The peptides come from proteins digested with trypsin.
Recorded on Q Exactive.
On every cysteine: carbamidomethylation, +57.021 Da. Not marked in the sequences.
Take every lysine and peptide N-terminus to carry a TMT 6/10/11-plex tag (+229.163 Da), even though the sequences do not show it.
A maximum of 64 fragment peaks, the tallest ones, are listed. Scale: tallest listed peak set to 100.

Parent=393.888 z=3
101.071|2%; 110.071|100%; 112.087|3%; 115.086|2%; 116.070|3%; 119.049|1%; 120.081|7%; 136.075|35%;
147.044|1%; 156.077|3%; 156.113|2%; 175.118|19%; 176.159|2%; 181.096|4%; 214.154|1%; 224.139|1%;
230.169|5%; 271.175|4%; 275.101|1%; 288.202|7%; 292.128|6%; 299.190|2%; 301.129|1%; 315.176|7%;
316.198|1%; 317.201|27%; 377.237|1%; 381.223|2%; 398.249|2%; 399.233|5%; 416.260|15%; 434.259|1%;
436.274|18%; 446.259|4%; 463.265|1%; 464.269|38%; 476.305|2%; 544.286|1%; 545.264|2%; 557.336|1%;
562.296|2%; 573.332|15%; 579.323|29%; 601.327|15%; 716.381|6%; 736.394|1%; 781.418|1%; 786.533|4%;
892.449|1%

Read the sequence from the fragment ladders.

The 3+ precursor ion, m/z 393.888, has neutral mass 1178.642 Da.

y ladder, starting at 19.018 for water plus a proton, read from the C-terminus:
y1 175.118: +156.100 = R
y2 288.202: +113.084 = L/I
y3 416.260: +128.058 = Q
y4 579.323: +163.063 = Y
y5 716.381: +137.058 = H
Taking the last y ion from MH+ leaves 463.27 = perhaps A + Y, or F + S, or H + P, after taking off the terminal +229.16 (order unknown)

b ladder as read from the N-terminus, with a proton (1.007) as the base:
b1 317.201: +316.194 = S with the terminal +229.16
b2 464.269: +147.068 = F
b3 601.327: +137.058 = H
b5 892.449: +291.122 = perhaps Q + Y (order unknown)
Last b ion to whole peptide (MH+, less water): 269.19 = perhaps L/I + R (order unknown)

The peptide that matches is SFHYQLR, with a calculated mass of 1178.640 Da. Caveat: nothing in these steps tells L from I.

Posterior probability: 0.99
Fragment assignments:
101.071,immonium Q
110.071,immonium H
112.087,immonium R-NH3
120.081,immonium F
136.075,immonium Y
175.118,y1
230.169,tag ion
271.175,y2-NH3
288.202,y2
292.128,internal YQ
301.129,internal HY
317.201,b1
398.249,y3-H2O
399.233,y3-NH3
416.260,y3
436.274,a2
446.259,b2-H2O
464.269,b2
562.296,y4-NH3
573.332,a3
579.323,y4
601.327,b3
716.381,y5
892.449,b5